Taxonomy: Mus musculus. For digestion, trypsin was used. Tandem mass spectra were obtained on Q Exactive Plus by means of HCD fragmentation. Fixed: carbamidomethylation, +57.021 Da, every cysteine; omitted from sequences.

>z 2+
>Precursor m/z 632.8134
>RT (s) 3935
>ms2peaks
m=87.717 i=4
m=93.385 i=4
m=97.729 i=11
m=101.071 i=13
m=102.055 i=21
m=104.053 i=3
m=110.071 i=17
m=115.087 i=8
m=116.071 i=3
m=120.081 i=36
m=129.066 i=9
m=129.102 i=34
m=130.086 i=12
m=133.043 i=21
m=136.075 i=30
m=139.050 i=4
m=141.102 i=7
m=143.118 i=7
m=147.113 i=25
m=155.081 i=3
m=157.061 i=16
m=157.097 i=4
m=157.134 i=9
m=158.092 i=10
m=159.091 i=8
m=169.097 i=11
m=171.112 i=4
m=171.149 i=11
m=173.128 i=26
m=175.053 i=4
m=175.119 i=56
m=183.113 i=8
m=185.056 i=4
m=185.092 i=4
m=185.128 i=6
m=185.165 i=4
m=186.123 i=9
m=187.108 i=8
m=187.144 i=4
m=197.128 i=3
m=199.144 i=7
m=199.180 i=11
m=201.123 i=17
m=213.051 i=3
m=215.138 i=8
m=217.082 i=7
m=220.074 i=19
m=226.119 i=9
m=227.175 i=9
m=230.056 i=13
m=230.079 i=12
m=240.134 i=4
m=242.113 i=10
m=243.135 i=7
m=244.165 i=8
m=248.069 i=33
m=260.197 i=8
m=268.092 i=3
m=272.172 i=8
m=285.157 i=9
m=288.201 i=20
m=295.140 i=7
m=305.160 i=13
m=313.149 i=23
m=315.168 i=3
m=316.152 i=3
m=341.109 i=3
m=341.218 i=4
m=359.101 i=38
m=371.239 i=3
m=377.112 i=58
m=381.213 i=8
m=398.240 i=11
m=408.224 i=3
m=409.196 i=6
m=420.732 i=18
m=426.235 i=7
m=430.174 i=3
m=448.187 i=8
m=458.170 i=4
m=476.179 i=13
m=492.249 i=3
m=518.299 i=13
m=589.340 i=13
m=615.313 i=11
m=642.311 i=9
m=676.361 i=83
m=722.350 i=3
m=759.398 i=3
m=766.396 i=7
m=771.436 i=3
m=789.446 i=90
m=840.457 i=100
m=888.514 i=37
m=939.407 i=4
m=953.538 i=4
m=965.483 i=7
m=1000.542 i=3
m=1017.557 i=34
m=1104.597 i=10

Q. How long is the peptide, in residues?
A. The peptide has 11 residues.

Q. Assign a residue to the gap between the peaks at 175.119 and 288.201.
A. For a gap of 113.082, the match is leucine or isoleucine (L/I), with residue mass 113.084.

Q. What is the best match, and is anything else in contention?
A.
1. CSEVLSATELR (prob. 99%)

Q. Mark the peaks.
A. 102.06 = imm E; 133.04 = a1; 158.09 = y1-NH3; 173.13 = internal LS-CO; 175.12 = y1; 183.11 = internal LS-H2O; 201.12 = internal LS; 215.14 = internal EL-CO; 217.08 = internal SE; 220.07 = a2; 230.06 = b2-H2O; 243.14 = internal EL; 248.07 = b2; 288.20 = y2; 316.15 = internal SEV; 359.10 = b3-H2O; 377.11 = b3; 448.19 = a4; 458.17 = b4-H2O; 476.18 = b4; 676.36 = y6; 771.44 = y7-H2O; 789.45 = y7; 888.51 = y8; 1017.56 = y9; 1104.60 = y10

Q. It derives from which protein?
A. Kazrin (Kazn, Q69ZS8), residues 116 to 126.

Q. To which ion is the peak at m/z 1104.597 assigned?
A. That peak, m/z 1104.597, is y10: the last 10 residues (SEVLSATELR), charge 1+.

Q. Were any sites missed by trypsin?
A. None.

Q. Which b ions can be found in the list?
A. b2, b3 and b4.